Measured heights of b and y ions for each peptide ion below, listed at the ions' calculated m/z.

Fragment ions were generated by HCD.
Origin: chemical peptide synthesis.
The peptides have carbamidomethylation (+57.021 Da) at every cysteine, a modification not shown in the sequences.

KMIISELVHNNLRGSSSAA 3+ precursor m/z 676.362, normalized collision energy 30
884.471, 100 y(17)^2 / 949.991, 78 y(18)^2 / 976.481, 52 y(10) / 827.929, 46 y(16)^2 / 557.273, 46 y(11)^2 / 1113.540, 43 y(11) / 771.387, 42 y(15)^2 / 862.438, 29 y(9) / 260.143, 17 b(2) / 161.092, 16 y(2) /
635.311, 15 y(7) / 933.996, 14 b(17)^2 / 606.808, 14 y(12)^2 / 663.350, 12 y(13)^2 / 727.871, 12 y(14)^2 / 1212.608, 11 y(12) / 748.395, 11 y(8) / 373.227, 10 b(3) / 526.302, 9 b(9)^2

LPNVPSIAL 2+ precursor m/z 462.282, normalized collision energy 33
132.102, 100 y(1) / 211.144, 55 b(2) / 713.419, 37 y(7) / 810.472, 36 y(8) / 792.461, 11 b(8) / 325.187, 3 b(3)

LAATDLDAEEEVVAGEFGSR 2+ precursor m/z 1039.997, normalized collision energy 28
723.342, 100 y(7) / 822.410, 77 y(8) / 652.305, 74 y(6) / 1494.671, 53 y(14) / 1179.564, 52 y(11) / 1308.607, 42 y(12) / 1379.644, 41 y(13) / 921.479, 37 y(9) / 1050.521, 35 y(10) / 472.240, 33 b(5) /
466.241, 32 y(4) / 185.128, 25 b(2) / 319.172, 22 y(3) / 700.351, 21 b(7) / 256.166, 18 b(3) / 1607.755, 17 y(15) / 585.324, 14 b(6) / 357.213, 14 b(4) / 771.388, 12 b(8) / 900.431, 12 b(9) /
1257.584, 11 b(12) / 1158.516, 11 b(11) / 1722.782, 10 y(16) / 595.283, 10 y(5) / 1029.474, 8 b(10) / 262.151, 7 y(2) / 175.119, 7 y(1) / 1356.653, 6 b(13) / 1823.829, 4 y(17) / 1427.690, 3 b(14) /
804.381, 2 y(15)^2

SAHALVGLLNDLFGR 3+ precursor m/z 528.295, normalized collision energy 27
721.363, 100 y(6) / 749.430, 96 b(8) / 636.346, 62 b(7) / 379.209, 55 y(3) / 607.320, 47 y(5) / 492.293, 40 y(4) / 579.325, 19 b(6) / 834.447, 18 y(7) / 232.140, 16 y(2) / 480.257, 15 b(5) /
862.515, 13 b(9) / 375.219, 13 b(8)^2 / 367.172, 10 b(4) / 546.296, 8 b(11)^2 / 1091.584, 7 b(11) / 417.727, 5 y(7)^2 / 431.761, 5 b(9)^2 / 296.135, 3 b(3) / 175.119, 3 y(1) / 361.185, 2 y(6)^2 /
318.677, 2 b(7)^2 / 246.650, 1 y(4)^2 / 1004.552, 1 y(9) / 976.557, 1 b(10) / 488.782, 1 b(10)^2 / 947.531, 1 y(8) / 184.090, 1 b(4)^2

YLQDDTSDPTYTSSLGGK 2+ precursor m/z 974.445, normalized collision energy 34
1010.515, 100 y(10) / 261.156, 44 y(3) / 649.352, 41 y(7) / 548.304, 34 y(6) / 812.415, 24 y(8) / 277.155, 21 b(2) / 461.272, 20 y(5) / 374.240, 20 y(4) / 1543.676, 19 y(15) / 1125.542, 18 y(11) /
1313.622, 16 y(13) / 1428.649, 13 y(14) / 147.113, 6 y(1)

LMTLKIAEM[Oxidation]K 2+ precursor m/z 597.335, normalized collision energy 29
475.273, 100 y(8)^2 / 949.539, 99 y(8) / 245.132, 71 b(2) / 607.312, 61 y(5) / 540.793, 60 y(9)^2 / 735.407, 60 y(6) / 346.180, 53 b(3) / 294.148, 46 y(2) / 147.113, 41 y(1) / 848.491, 31 y(7) /
900.522, 30 b(8) / 494.228, 30 y(4) / 1047.558, 17 b(9) / 700.443, 15 b(6) / 423.191, 11 y(3) / 368.207, 10 y(6)^2 / 587.359, 6 b(5) / 771.480, 6 b(7) / 1080.579, 6 y(9) / 424.749, 5 y(7)^2 /
459.264, 4 b(4)

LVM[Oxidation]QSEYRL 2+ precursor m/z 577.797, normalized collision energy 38
795.400, 100 y(6) / 667.341, 96 y(5) / 451.266, 67 y(3) / 213.160, 45 b(2) / 942.435, 44 y(7) / 580.309, 30 y(4) / 288.203, 17 y(2) / 360.195, 14 b(3) / 471.721, 9 y(7)^2 / 1041.503, 4 y(8) /
132.102, 2 y(1) / 521.255, 1 y(8)^2 / 398.203, 1 y(6)^2

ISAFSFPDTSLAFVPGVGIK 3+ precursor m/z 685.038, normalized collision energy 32
570.361, 100 y(6) / 201.123, 26 b(2) / 887.535, 25 y(9) / 816.498, 24 y(8) / 669.429, 19 y(7) / 147.113, 10 y(1) / 285.684, 7 y(6)^2 / 317.218, 6 y(3) / 272.160, 6 b(3) / 1000.619, 5 y(10) /
653.329, 4 b(6) / 473.308, 4 y(5) / 260.197, 3 y(2) / 416.287, 2 y(4)

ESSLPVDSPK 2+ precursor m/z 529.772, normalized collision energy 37
642.346, 100 y(6) / 244.166, 25 y(2) / 321.676, 25 y(6)^2 / 147.113, 23 y(1) / 331.198, 20 y(3) / 446.225, 13 y(4) / 545.293, 10 y(5) / 755.430, 7 y(7) / 842.462, 6 y(8) / 217.082, 6 b(2) /
304.114, 4 b(3) / 929.494, 4 y(9)

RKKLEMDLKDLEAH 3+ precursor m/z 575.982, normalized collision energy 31
156.077, 100 y(1) / 785.935, 43 b(13)^2 / 901.492, 38 b(7) / 413.227, 32 y(7)^2 / 584.267, 29 y(5) / 227.114, 24 y(2) / 451.250, 24 b(7)^2 / 750.416, 19 b(12)^2 / 507.792, 18 b(8)^2 / 785.419, 14 y(13)^2 /
629.353, 14 b(10)^2 / 712.362, 13 y(6) / 571.839, 12 b(9)^2 / 536.261, 12 y(9)^2 / 469.241, 10 y(4) / 356.685, 10 y(6)^2 / 655.425, 9 b(5) / 1014.576, 8 b(8) / 685.895, 8 b(11)^2 / 393.736, 8 b(6)^2 /
825.446, 6 y(7) / 328.216, 5 b(5)^2 / 940.473, 5 y(8) / 470.740, 3 y(8)^2 / 356.156, 3 y(3) / 285.203, 2 b(2)

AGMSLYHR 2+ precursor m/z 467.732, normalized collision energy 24
675.357, 100 y(5) / 475.241, 61 y(3) / 403.703, 42 y(6)^2 / 432.213, 42 y(7)^2 / 588.325, 41 y(4) / 338.182, 28 y(5)^2 / 312.178, 20 y(2) / 806.398, 16 y(6) / 175.119, 16 y(1) / 863.419, 11 y(7) /
347.138, 10 b(4) / 260.106, 6 b(3) / 129.066, 6 b(2) / 760.345, 6 b(7) / 460.222, 4 b(5) / 294.666, 3 y(4)^2 / 623.286, 1 b(6)

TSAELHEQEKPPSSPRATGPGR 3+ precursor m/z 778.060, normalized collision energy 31
590.315, 100 y(12)^2 / 915.964, 85 y(17)^2 / 847.434, 82 y(16)^2 / 782.913, 59 y(15)^2 / 654.363, 49 y(13)^2 / 718.884, 28 y(14)^2 / 972.506, 25 y(18)^2 / 768.352, 25 b(7) / 1153.548, 20 b(10) / 389.167, 19 b(4) /
175.119, 18 y(1) / 639.310, 14 b(6) / 1037.027, 12 y(19)^2 / 1025.453, 12 b(9) / 1072.546, 11 y(20)^2 / 541.789, 11 y(11)^2 / 896.411, 9 b(8) / 502.251, 9 b(5) / 189.087, 8 b(2)

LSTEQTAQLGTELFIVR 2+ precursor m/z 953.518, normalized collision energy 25
934.536, 100 y(8) / 1047.620, 46 y(9) / 1175.678, 36 y(10) / 1246.715, 28 y(11) / 972.500, 27 b(9) / 1347.763, 24 y(12) / 859.416, 18 b(8) / 387.271, 17 y(3) / 274.187, 15 y(2) / 534.340, 15 y(4) /
877.514, 14 y(7) / 175.119, 13 y(1) / 731.357, 12 b(7) / 559.272, 11 b(5) / 647.424, 10 y(5) / 660.320, 10 b(6) / 776.466, 9 y(6) / 1475.822, 8 y(13) / 431.214, 7 b(4) / 738.414, 5 y(13)^2 /
853.460, 5 y(15)^2 / 1029.521, 4 b(10) / 1372.695, 4 b(13) / 802.936, 3 y(14)^2 / 1259.611, 3 b(12) / 1519.764, 2 b(14) / 896.976, 2 y(16)^2 / 1130.569, 2 b(11) / 201.123, 1 b(2) / 1632.848, 1 b(15) /
1731.916, 1 b(16) / 1604.864, 1 y(14)